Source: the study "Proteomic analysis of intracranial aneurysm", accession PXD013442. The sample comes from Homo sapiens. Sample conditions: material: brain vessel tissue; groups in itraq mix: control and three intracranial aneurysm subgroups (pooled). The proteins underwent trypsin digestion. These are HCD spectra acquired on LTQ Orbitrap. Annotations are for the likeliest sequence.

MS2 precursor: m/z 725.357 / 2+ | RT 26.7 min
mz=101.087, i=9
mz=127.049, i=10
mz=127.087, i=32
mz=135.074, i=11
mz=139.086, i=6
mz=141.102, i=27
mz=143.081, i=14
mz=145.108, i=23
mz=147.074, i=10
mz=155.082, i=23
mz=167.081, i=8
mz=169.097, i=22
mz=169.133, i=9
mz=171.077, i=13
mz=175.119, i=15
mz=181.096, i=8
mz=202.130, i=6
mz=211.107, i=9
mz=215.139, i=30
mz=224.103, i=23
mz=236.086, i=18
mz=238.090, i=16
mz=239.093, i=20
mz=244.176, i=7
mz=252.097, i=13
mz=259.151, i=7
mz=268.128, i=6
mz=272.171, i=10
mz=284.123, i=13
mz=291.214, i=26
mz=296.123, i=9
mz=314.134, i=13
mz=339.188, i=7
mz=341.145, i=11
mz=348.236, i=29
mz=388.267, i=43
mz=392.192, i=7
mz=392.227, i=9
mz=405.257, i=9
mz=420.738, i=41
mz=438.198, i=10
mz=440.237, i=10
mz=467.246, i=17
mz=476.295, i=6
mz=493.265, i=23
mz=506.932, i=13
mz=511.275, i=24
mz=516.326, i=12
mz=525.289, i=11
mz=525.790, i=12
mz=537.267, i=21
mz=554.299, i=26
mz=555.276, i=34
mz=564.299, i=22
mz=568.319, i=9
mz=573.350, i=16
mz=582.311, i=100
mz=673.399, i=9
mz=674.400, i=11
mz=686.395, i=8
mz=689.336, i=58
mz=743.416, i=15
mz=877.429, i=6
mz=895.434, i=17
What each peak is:
y2 215.139
y6 555.276
b1 339.188
b2 440.237
b3 511.275
b4 582.311
b7 895.434
y6-H2O 537.267
b3-H2O 493.265
b4-H2O 564.299
b7-H2O 877.429
int(DPA) 284.123
int(PTD-H2O) 296.123
int(PTD) 314.134
int(PADG) 341.145
int(PADGP) 438.198
tag ion 145.108
Rank 1: (itraq4)-H(cam)TAAPTDPADGPV (high, 90%)
Mods: an iTRAQ 4-plex tag on the N-terminus and carbamidomethylation on H1; Molecular formula: C59[13C]3H96N17[15N]O22; Matched intensity: 34%; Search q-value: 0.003; From protein: Proteolipid protein 2 (PLP2, Q04941); Taxon: Homo sapiens; Observed mass: 1448.699 Da